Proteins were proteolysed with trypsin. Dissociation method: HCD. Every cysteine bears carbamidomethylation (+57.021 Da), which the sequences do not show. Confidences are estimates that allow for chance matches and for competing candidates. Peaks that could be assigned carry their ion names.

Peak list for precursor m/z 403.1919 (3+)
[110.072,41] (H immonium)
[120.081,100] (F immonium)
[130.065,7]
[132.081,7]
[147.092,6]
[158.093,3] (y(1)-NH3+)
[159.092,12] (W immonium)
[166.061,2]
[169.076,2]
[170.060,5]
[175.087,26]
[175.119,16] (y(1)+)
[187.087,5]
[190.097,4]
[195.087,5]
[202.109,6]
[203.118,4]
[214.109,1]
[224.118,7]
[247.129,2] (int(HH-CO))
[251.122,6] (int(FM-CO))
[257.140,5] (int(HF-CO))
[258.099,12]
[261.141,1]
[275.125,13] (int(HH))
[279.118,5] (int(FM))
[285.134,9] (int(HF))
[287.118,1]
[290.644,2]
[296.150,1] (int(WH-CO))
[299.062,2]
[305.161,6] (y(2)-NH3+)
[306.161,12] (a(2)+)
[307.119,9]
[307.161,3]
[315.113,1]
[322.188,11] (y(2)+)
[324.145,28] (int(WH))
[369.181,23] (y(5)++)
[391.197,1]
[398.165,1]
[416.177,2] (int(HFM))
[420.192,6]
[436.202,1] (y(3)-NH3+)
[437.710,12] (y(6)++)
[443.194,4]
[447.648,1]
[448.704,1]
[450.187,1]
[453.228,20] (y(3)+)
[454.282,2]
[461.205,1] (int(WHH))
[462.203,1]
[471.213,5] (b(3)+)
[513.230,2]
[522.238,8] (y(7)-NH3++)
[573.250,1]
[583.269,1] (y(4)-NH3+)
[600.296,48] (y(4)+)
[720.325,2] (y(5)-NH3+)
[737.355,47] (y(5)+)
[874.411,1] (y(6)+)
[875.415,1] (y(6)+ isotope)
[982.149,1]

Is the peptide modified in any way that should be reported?
Nope.

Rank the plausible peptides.
1) FWHHFMFR [99%]